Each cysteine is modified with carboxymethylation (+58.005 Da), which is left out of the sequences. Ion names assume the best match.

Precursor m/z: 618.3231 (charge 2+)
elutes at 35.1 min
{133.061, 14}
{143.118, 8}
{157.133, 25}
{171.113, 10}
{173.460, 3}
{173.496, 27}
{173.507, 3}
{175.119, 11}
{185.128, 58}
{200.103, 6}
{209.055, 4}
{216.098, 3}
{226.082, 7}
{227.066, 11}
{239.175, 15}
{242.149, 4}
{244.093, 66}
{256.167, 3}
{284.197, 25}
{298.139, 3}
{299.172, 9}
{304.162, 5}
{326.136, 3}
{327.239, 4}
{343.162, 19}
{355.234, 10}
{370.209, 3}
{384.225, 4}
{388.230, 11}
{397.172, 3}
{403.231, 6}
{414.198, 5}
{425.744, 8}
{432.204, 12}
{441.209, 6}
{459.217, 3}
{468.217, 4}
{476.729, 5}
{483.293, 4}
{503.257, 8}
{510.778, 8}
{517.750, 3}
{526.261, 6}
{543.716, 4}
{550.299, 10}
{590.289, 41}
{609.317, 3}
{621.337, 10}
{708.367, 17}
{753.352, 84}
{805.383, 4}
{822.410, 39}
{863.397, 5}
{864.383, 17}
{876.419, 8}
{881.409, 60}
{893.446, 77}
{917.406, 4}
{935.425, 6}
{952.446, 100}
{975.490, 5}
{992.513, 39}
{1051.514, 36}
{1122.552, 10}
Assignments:
y1: 175.119
y3: 388.230
y4: 503.257
y5: 590.289
y6: 753.352
y7: 881.409
y7++: 441.209
y8: 952.446
y8++: 476.729
y9: 1051.514
y9++: 526.261
y10: 1122.552
b2: 185.128
b3: 284.197
b4: 355.234
b5: 483.293
y7-H2O: 863.397
y7-NH3: 864.383
y7-H2O++: 432.204
y8-NH3: 935.425
y8-NH3++: 468.217
y9-NH3++: 517.750
a2: 157.133
a4: 327.239
parent-H2O++: 609.317
int AV-CO: 143.118
int AV: 171.113
int AQ: 200.103
int AVA: 242.149
int VAQ: 299.172
int AVAQ: 370.209
Possible sequences:
#1 IAVAQYSDNVR | confident, 99%
Modifications: none
Chemical formula: C53H86N16O18
Monoisotopic mass: 1234.6306 Da
Matched intensity: 57%
Backbone bonds with an ion: 9 of 10
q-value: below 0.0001
Order not fixed by the main ion series: N9-V10
Likely co-fragmented peptide: DQVANSAFVER, charge 2, m/z 618.30; its peaks: b2 244.093, y2 304.162, b3 343.162, y3 403.231, b4 414.198, y4 550.299, y5 621.337, y6 708.367, y7 822.410, y8 893.446, y9 992.513

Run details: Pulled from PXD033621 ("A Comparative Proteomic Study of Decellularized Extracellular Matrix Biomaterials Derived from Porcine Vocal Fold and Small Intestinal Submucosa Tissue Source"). The sample derives from Sus scrofa. The proteins underwent trypsin digestion. The peptides were measured on Orbitrap Fusion.